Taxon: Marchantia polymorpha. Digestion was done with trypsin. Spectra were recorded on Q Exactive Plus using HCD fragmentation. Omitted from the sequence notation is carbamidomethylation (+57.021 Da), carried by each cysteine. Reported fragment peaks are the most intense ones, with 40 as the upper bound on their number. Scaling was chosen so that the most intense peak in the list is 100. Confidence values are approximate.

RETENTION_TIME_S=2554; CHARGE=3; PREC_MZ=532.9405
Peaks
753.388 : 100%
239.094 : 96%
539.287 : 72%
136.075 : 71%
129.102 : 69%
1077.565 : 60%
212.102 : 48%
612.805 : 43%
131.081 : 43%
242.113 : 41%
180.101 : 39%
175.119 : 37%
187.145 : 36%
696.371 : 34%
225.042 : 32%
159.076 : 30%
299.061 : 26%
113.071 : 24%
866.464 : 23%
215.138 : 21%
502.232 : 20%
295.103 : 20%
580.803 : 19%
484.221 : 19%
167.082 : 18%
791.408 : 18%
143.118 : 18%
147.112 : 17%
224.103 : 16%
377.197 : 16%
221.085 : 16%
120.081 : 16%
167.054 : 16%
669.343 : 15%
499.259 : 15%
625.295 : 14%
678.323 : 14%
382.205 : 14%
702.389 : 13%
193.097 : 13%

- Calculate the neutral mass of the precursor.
  With 1.00728 as the proton mass, (m/z − 1.00728) × 3 = 1595.800 Da.

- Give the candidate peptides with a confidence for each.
  GTTLM(ox)PNIGYGSNKK
ID confidence: confident

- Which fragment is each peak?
  129.102 (y1-H2O), 131.081 (a2), 136.075 (immonium Y), 147.112 (y1), 159.076 (b2), 187.145 (internal TL-CO), 212.102 (internal PN), 215.138 (internal TL), 242.113 (b3-H2O), 377.197 (y7++), 382.205 (internal PNIG), 502.232 (b5-H2O), 539.287 (y10++), 580.803 (y11-CH4SO++), 612.805 (y11++), 669.343 (y12++), 696.371 (y6), 753.388 (y7), 866.464 (y8), 1077.565 (y10)

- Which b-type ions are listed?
  b2.

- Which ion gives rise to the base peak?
  m/z 753.388 corresponds to y7, i.e. the last 7 residues (GYGSNKK), charge 1+.